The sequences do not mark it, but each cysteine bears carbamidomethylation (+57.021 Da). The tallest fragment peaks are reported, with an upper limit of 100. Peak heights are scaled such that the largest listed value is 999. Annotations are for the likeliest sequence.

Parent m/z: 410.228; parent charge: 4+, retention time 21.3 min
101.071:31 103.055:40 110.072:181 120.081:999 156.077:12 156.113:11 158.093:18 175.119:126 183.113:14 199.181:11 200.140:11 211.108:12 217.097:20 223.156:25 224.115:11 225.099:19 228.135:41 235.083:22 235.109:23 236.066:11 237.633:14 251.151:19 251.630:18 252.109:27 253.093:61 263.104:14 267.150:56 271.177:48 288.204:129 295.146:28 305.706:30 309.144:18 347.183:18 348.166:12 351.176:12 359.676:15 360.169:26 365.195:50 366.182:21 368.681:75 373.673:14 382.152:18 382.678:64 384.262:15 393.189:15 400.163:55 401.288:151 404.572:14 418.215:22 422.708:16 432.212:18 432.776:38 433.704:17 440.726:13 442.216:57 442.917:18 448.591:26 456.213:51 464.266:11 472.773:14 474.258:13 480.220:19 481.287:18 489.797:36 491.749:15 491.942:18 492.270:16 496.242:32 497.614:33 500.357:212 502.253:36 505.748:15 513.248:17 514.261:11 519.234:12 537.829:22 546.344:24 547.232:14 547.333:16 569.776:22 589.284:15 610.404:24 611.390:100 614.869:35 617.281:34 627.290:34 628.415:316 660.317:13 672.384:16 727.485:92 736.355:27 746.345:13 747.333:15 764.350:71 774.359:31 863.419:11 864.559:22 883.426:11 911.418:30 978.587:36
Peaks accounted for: 175.119 y1+ +R, 288.204 y2+ +L, 401.288 y3+ +I, 500.357 y4+ +V, 628.415 y5+ +Q, 727.485 y6+ +V, 432.776 y7++ +H, 978.587 y8+ +N, 489.797 y8++, 546.344 y9++ +I, 614.869 y10++ +H, 672.384 y11++ +D, 448.591 y11+++, 497.614 y12+++ +F, 295.146 b2+ +FF, 547.232 b4+ +DH, 660.317 b5+ +I, 774.359 b6+ +N, 911.418 b7+ +H, 456.213 b7++, 505.748 b8++ +V, 569.776 b9++ +Q, 158.093 y1-NH3+, 271.177 y2-NH3+, 384.262 y3-NH3+, 611.390 y5-NH3+, 481.287 y8-NH3++, 537.829 y9-NH3++, 267.150 a2+, 519.234 a4+, 883.426 a7+, 200.140 internal IN-CO, 223.156 internal HI-CO, 224.115 internal NH-CO, 225.099 internal DH-CO, 228.135 internal IN, 235.109 internal FD-CO, 251.151 internal HI, 252.109 internal NH, 253.093 internal DH, 263.104 internal FD, 351.176 internal NHV, 365.195 internal HIN, 400.163 internal FDH, 464.266 internal INHV, 480.220 internal DHIN, 502.253 internal HINH, 513.248 internal FDHI, 101.071 imm(Q), 110.072 imm(H), 120.081 imm(F)
What it could be:
1) FFDHINHVQVILR (0.99)
Modified residues: none; Elemental formula: C77H116N22O18; Matched intensity: 76%; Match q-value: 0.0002; Protein: Ribosome hibernation promoting factor (VC_2530, H9L4N9); Order not fixed by the main ion series: none

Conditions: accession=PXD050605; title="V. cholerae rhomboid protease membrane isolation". Organism of origin: Vibrio cholerae O1 biovar El Tor str. N16961. Membrane fractions of Vibrio cholerae wild type, a glpG deletion mutant and an rssP insertion mutant were compared by label-free proteomics. The aim was to find proteins that need the rhomboid proteases GlpG or RssP for membrane localization. Conditions of this sample: strain: N16961; material: membrane fraction; fraction: gel band 10. Digestion of the proteins employed trypsin. Spectra from Orbitrap Fusion Lumos.